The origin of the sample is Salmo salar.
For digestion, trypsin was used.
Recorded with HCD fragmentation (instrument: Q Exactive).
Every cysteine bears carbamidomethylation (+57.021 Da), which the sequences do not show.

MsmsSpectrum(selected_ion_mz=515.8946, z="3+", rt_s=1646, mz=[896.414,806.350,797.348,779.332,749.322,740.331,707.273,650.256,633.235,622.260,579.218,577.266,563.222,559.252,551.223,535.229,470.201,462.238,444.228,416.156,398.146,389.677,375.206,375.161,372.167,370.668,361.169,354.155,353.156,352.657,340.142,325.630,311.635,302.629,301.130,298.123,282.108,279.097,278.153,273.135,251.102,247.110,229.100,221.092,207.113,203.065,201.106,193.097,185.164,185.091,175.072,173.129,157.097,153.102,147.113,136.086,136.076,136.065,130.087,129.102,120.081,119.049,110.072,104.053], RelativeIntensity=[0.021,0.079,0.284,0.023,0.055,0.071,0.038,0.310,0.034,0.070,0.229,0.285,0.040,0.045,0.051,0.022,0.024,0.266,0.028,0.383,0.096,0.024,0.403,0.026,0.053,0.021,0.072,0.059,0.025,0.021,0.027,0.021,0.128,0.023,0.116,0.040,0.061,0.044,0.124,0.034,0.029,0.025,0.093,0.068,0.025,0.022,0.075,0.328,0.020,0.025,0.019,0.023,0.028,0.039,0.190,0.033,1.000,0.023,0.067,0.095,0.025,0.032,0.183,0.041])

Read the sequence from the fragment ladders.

The precursor, m/z 515.8946 with charge state 3+, has neutral mass 1544.662 Da.

We read the y series from the C-terminus, starting from water plus a proton (19.018):
y1 147.113: +128.095 = K
y2 278.153: +131.040 = M
y3 375.206: +97.053 = P
y4 462.238: +87.032 = S
y5 577.266: +115.028 = D
y6 740.331: +163.065 = Y
y7 797.348: +57.017 = G
y8 896.414: +99.066 = V
The whole peptide (MH+) lies 649.26 above the last y ion, matching a gap that this step does not resolve

b ladder (N-terminus first), start = proton (1.007):
b2 279.097: +278.090 = maybe D + Y, or F + M, or M + M(+15.99); order not shown
b3 416.156: +137.059 = H
b4 579.218: +163.062 = Y
b5 650.256: +71.038 = A
b6 749.322: +99.066 = V
b7 806.350: +57.028 = G

That gives (278.090 Da)HYAVGYDSPMK; these steps do not settle the rest.

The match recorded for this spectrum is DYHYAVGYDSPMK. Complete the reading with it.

278.090 = DY (calculated 278.090)
The peptide's calculated mass is 1544.661 Da.

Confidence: near certain
Marked peaks:
- y1, 147.113
- y2, 278.153
- y3, 375.206
- y4, 462.238
- y5, 577.266
- y6, 740.331
- y6(2+), 370.668
- y7, 797.348
- y8, 896.414
- b2, 279.097
- b3, 416.156
- b4, 579.218
- b5, 650.256
- b5(2+), 325.630
- b6, 749.322
- b6(2+), 375.161
- b7, 806.350
- y1-H2O, 129.102
- y1-NH3, 130.087
- y4-H2O, 444.228
- y5-H2O, 559.252
- y7-H2O, 779.332
- b3-H2O, 398.146
- a2, 251.102
- a4, 551.223
- a5, 622.260
- int VG, 157.097
- int DS-CO, 175.072
- int SP, 185.091
- int GY-CO, 193.097
- int PM-CO, 201.106
- int DS, 203.065
- int GY, 221.092
- int PM, 229.100
- int YH-CO, 273.135
- int YH, 301.130
- int HYA, 372.167
- int YHYA, 535.229
- imm(M), 104.053
- imm(H), 110.072
- imm(Y), 136.076